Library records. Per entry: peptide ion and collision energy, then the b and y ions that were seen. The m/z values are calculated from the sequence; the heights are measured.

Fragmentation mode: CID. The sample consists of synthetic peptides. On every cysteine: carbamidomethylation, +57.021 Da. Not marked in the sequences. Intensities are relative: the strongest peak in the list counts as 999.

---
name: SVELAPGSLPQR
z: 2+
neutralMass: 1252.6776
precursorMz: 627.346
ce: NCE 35
Mz: [316.150,377.714,400.230,429.234,500.271,513.314,534.296,597.324,600.346,657.368,741.378,754.421,825.458,854.462,938.542,1067.584]
y: [40,10,110,80,470,30,90,10,10,20,30,999,130,90,40,20]
annotation: ["b3","y7++","y3","b4","b5","y4","y10++","b6","y5","y6","b8","y7","y8","b9","y9","y10"]

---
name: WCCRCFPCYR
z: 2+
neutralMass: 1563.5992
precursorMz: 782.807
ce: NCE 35
Mz: [338.182,347.117,485.678,498.213,507.148,529.737,534.204,595.266,609.752,614.219,663.249,689.767,695.751,742.334,823.280,902.365,970.348,1058.466,1067.401,1227.432,1390.495]
y: [96,96,24,48,36,96,36,999,361,48,325,156,72,470,156,626,710,12,60,144,253]
annotation: ["y2","b2","b6++","y3","b3","y7++","b7++","y4","y8++","b8++","b4","y9++","b9++","y5","b5","y6","b6","y7","b7","b8","b9"]

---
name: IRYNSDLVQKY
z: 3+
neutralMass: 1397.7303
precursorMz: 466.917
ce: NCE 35
Mz: [182.081,219.621,269.155,270.192,310.176,317.669,325.697,375.182,383.211,426.727,431.725,438.235,481.259,537.303,545.288,547.299,565.280,609.336,634.331,650.387,749.358,765.414,862.442,961.510,1089.569]
y: [130,20,230,40,100,60,190,490,40,30,400,999,619,819,100,60,20,330,60,220,270,40,170,20,30]
annotation: ["y1","y3++","y4++","b2","y2","b5++","y5++","b6++","y6++","y7++","b7++","y3","b8++","y4","b9++","b4","y9++","b10++","b5","y5","b6","y6","b7","b8","b9"]

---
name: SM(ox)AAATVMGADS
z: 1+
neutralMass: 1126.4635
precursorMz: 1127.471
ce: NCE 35
Mz: [448.186,480.176,549.234,579.244,648.302,680.292,751.329,779.343,822.366,836.364,893.403,907.401,1022.428,1040.439]
y: [30,40,60,80,240,120,80,190,90,100,60,420,999,30]
annotation: ["b5","y5","b6","y6","b7","y7","y8","b8","y9","b9","y10","b10","b11","y11"]

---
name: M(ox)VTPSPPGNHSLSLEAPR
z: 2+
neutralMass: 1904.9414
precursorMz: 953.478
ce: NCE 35
Mz: [272.172,343.209,348.159,472.251,532.244,585.336,590.807,617.798,639.333,661.314,672.367,687.860,717.856,731.376,779.902,782.377,783.371,785.452,830.426,872.484,879.960,897.413,1009.543,1034.472,1121.504,1123.585,1180.607,1234.589,1277.660,1321.620,1374.712,1434.705,1461.745,1558.797,1563.747,1634.784,1659.845]
y: [27,107,80,53,67,53,27,27,40,13,133,999,27,133,759,27,27,53,493,93,27,27,93,27,27,40,40,67,120,27,506,40,40,360,120,80,27]
annotation: ["y2","y3","b3","y4","b5","y5","y11++","b12++","y12++","b13++","y6","y13++","b14++","y14++","y15++","b15++","b8","y7","y16++","y8","y17++","b9","y9","b10","b11","y10","y11","b12","y12","b13","y13","b14","y14","y15","b15","b16","y16"]